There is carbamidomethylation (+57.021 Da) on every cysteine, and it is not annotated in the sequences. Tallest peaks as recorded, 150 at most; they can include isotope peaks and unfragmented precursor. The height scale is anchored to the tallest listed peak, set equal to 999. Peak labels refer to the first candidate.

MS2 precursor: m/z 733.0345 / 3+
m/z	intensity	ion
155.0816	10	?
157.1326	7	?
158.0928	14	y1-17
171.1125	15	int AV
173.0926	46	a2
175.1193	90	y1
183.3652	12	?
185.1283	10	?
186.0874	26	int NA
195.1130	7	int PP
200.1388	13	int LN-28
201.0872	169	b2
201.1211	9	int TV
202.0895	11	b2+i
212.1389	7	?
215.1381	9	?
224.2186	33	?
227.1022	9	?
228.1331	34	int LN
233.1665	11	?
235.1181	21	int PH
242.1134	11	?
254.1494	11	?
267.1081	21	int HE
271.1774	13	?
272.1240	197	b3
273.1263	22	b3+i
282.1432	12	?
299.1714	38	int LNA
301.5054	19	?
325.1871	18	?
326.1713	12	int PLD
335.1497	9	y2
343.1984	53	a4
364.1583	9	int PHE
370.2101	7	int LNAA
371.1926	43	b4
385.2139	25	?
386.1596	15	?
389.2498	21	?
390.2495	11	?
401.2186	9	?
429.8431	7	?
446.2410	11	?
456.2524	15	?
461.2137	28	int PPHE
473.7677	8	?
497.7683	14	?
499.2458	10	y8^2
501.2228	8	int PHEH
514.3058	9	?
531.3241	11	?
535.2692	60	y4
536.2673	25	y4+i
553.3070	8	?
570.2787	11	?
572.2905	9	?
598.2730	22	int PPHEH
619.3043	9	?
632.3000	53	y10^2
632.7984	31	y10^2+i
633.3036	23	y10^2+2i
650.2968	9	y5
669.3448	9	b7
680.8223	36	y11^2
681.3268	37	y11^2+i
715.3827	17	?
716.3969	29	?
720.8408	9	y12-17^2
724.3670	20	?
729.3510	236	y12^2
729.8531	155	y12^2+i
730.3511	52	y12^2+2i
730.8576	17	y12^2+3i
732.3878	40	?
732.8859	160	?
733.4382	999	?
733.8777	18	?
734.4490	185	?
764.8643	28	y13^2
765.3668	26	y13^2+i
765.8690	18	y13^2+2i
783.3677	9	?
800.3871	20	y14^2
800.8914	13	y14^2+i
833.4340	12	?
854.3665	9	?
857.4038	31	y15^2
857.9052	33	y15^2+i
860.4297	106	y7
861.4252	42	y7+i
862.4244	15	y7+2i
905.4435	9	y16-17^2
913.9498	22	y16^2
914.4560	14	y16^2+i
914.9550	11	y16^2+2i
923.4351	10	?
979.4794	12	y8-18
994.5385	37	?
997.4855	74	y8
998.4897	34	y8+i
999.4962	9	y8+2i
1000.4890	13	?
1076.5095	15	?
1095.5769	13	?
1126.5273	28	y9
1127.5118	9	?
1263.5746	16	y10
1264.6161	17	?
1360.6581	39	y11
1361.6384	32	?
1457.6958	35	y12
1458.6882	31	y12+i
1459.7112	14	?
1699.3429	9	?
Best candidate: AEAVLNAAPPHEHPLDTVCR
Confidence: 0.99
Lower-ranked matches: none
Modified residues: only the fixed ones
Formula: C94H149N29O30S
Theoretical neutral mass: 2196.0746 Da
Precursor mass error: +3.2 ppm
Intensity explained: 53%
Bonds covered: 16 of 19
Protein match: TetR family transcriptional regulator (OGH68_31150, A0ABY6IEP3)
Location: 94-113
Measured neutral mass: 2196.082 Da
Order not shown by the fragments: A1-E2, P14-L15, T17-V18

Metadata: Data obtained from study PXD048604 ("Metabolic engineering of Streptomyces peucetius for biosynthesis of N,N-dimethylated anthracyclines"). The sample originates from Streptomyces peucetius subsp. caesius. The protease used was trypsin. The mass spectrometer used was Q Exactive HF, with HCD as the fragmentation method.